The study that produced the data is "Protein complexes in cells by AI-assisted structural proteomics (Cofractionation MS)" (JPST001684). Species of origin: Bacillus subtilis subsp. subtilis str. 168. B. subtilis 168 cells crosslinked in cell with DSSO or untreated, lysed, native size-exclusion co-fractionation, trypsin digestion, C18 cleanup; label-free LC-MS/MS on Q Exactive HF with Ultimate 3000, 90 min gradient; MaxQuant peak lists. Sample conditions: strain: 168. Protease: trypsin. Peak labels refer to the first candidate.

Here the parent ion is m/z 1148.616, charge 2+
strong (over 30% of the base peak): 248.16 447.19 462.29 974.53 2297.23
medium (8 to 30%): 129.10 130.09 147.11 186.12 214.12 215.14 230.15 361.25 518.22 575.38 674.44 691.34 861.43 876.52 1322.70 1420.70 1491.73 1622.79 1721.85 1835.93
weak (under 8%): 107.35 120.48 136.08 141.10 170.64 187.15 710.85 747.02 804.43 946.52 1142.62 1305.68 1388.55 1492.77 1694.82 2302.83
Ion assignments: y1 +K (147.11), y2 +T (248.16), y3 +L (361.25), y4 +T (462.29), y5 +L (575.38), y6 +V (674.44), y8 +AM (876.52), y12 (1322.70), b5 (691.34), b6 +L (804.43), b7 +G (861.43), b8 +L (974.53), b10 +PA (1142.62), b11 +Y (1305.68), b12 +D (1420.70), b12 2+ (710.85), b13 +A (1491.73), b14 +M (1622.79), b15 +V (1721.85), y1-H2O (129.10), y1-NH3 (130.09), y2-H2O (230.15), LT-CO internal (187.15), LT internal (215.14), PAYD internal (447.19), PAYDA internal (518.22), immonium Y (136.08)
Peptide call: RYIEELGLPAYDAMVLTLTK
Probability correct: 99%
Modifications: none | Formula: C105H170N24O31S | Bond coverage: 14 of 19 | Source protein: Aspartyl/glutamyl-tRNA(Asn/Gln) amidotransferase subunit B (gatB, A0A086DQ38) | Location: 303-322 | Neutral mass: 2295.217 Da | Residues the ladder does not order: R1-E5, P9-A10